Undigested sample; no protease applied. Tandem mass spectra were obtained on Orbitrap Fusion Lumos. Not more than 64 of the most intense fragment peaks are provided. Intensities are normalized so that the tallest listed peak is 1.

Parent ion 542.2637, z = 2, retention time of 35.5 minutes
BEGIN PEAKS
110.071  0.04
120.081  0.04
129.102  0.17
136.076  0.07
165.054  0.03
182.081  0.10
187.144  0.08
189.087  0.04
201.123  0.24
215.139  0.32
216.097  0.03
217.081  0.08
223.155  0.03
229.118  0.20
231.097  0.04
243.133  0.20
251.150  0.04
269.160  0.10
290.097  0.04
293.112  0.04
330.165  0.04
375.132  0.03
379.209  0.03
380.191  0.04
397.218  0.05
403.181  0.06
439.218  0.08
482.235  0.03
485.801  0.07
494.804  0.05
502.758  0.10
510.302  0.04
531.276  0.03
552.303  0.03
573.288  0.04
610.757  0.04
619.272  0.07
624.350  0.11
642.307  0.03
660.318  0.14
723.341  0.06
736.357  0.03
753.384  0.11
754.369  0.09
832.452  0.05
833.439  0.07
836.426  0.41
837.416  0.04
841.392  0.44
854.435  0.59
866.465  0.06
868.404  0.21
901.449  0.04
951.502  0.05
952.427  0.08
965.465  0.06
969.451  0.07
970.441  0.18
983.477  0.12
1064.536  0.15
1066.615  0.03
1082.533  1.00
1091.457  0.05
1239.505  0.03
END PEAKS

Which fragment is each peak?
y7+ at 841.392, a2+ at 215.139, b2+ at 243.133, y8+ at 970.441, y1+ at 182.081, y3+ at 439.218, y8-H2O+ at 952.427, Y immonium at 136.076, int SSDL at 403.181, y2-H2O+ at 293.112, b3+ at 330.165, int SSD at 290.097, y4+ at 552.303, y6-H2O+ at 736.357

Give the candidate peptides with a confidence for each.
- LESSDLKEY 0.99
Probable second peptide in the scan: VETENIQHL [z=2] - b2+ at 229.118, y2+ at 269.160, y3+ at 397.218, y4+ at 510.302, y5+ at 624.350, y6+ at 753.384, y7+ at 854.435, y8+ at 983.477